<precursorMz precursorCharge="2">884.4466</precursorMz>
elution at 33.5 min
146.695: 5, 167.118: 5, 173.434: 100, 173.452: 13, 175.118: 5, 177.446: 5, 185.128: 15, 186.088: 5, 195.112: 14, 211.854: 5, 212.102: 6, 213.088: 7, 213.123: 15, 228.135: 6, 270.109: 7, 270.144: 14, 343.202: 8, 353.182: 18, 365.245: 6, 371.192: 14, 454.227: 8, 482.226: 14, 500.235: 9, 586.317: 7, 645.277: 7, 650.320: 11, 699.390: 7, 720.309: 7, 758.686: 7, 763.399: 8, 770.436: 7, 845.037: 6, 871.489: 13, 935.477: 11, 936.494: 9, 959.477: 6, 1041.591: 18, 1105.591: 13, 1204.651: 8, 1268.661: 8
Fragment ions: 650.320: y5; 763.399: y6; 935.477: y8; 1105.591: y10; 1268.661: y11; 213.123: b2; 270.144: b3; 371.192: b4; 500.235: b5; 586.317: y5-CH4SO; 770.436: y7-CH4SO; 871.489: y8-CH4SO; 1041.591: y10-CH4SO; 1204.651: y11-CH4SO; 195.112: b2-H2O; 353.182: b4-H2O; 482.226: b5-H2O; 185.128: a2
Best candidate: [+42.0106]-VAGTEYGITAIQM[+15.9949]DIK
Assignment confidence: 85%
Other candidates: n/a
Formula: C77H126N18O27S
Theoretical neutral mass: 1766.8761 Da
Matched intensity: 47%
Protein match: Polyribonucleotide nucleotidyltransferase (pnp, Q18BI4)
Location: 497-512
Residues the ladder does not order: V1-A2, G7-I8, T9-A10, Q12-K16

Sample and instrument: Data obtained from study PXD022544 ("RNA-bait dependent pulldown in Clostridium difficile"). Origin (species): Clostridioides difficile 630. Sample conditions: strain: 630; material: cell lysate; extract: RNA-bait pull-down eluate (streptavidin beads). The digest was prepared with trypsin. Fragmentation by HCD; spectra measured on Orbitrap Fusion.